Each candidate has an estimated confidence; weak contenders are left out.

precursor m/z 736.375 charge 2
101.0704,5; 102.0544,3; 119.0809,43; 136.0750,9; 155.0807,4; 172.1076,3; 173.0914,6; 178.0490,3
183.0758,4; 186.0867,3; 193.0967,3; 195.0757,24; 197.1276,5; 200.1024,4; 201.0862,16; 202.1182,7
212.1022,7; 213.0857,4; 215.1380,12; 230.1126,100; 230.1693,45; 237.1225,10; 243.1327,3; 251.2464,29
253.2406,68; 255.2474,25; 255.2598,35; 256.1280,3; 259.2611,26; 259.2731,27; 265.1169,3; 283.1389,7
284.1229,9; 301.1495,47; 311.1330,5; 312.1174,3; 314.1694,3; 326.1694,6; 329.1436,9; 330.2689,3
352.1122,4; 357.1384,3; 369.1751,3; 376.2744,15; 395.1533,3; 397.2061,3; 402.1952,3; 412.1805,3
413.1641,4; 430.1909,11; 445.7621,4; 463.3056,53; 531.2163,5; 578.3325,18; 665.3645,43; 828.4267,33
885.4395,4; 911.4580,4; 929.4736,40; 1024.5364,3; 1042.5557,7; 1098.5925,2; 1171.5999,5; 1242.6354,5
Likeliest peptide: TQAEITYSDSK[+229.1629], 99%
Modified residues: a TMT 6/10/11-plex tag on K11 | Molecular formula: C60[13C]4H103N14[15N]O24 | Matched intensity: 63% | Residues the ladder does not order: T1-Q2
Peak labels:
  230.1126 b2
  463.3056 y2
  301.1495 b3
  230.1693 whole tag
  665.3645 y4
  929.4736 y6
  828.4267 y5
  578.3325 y3
  201.0862 internal AE
  376.2744 y1
  215.1380 internal IT
  430.1909 b4
  237.1225 internal TY-CO
  136.0750 Imm-Y
  284.1229 b3-NH3
  329.1436 internal QAE
  1042.5557 y7
  212.1022 b2-H2O
  283.1389 b3-H2O
  202.1182 a2
  173.0914 internal AE-CO
  1171.5999 y8
  1242.6354 y9
  197.1276 internal IT-H2O
  101.0704 Imm-Q
  311.1330 internal QAE-H2O
  200.1024 internal QA
  911.4580 y6-H2O
  183.0758 internal AE-H2O
  213.0857 b2-NH3
  413.1641 b4-NH3
  265.1169 internal TY
  402.1952 a4
  314.1694 internal AEI
  243.1327 internal EI
  412.1805 b4-H2O
  172.1076 internal QA-CO
  102.0544 Imm-E

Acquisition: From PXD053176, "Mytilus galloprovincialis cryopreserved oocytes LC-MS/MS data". The material is from Mytilus galloprovincialis. Recorded for this sample: material: oocytes; multiplexed conditions: seawater control, DMSO 1.5 M, ethylene glycol 1.5 M, each cryoprotectant with flash freezing or monitored slow freezing; fraction: 1. Digestion enzyme: trypsin. Source instrument: LTQ Orbitrap Elite.